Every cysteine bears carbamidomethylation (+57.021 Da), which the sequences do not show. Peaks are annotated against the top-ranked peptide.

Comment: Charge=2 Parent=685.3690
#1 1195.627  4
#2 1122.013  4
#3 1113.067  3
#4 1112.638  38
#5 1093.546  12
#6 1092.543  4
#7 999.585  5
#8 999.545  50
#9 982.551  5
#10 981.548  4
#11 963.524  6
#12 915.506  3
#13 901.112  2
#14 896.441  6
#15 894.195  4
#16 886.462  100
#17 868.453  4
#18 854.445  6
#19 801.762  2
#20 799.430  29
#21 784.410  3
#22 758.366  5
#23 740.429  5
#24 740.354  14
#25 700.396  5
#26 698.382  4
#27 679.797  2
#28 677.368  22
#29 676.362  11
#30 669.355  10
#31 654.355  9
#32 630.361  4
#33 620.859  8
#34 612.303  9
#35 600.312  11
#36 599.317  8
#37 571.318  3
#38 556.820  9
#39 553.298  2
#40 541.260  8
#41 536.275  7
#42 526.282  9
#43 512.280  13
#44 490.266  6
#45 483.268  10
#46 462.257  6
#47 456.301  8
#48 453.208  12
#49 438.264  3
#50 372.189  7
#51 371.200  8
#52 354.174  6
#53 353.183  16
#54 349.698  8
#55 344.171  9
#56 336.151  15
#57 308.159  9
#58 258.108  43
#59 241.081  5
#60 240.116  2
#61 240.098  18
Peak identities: y4 512.280, y5 +S 599.317, y6 +V 698.382, y6(2+) 349.698, y7 +T 799.430, y8 +S 886.462, y9 +I 999.545, y10 +L 1112.638, y10(2+) 556.820, y11(2+) +Q 620.859, b2 +EQ 258.108, b3 +L 371.200, b5 +IS 571.318, y8-H2O 868.453, y9-H2O 981.548, b2-H2O 240.098, b2-NH3 241.081, b3-H2O 353.183, b5-H2O 553.298, b6-H2O 654.355, b10-H2O 1092.543, precursor-H2O(2+) 676.362, internal SHDL 453.208, y9-H2O isotope 982.551
Plausible peptides:
#1 EQLISTVSHDLK (prob. 99%)
Monoisotopic mass: 1368.7249 Da
Share of listed intensity explained: 62%
Backbone bonds with an ion: 8 of 11
Stretches of unproven order: H9-K12

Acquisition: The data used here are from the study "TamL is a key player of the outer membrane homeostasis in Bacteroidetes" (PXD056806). Taxon: Flavobacterium johnsoniae. Experimental condition: medium: CYE medium. enzyme=trypsin. These spectra were measured on timsTOF Pro.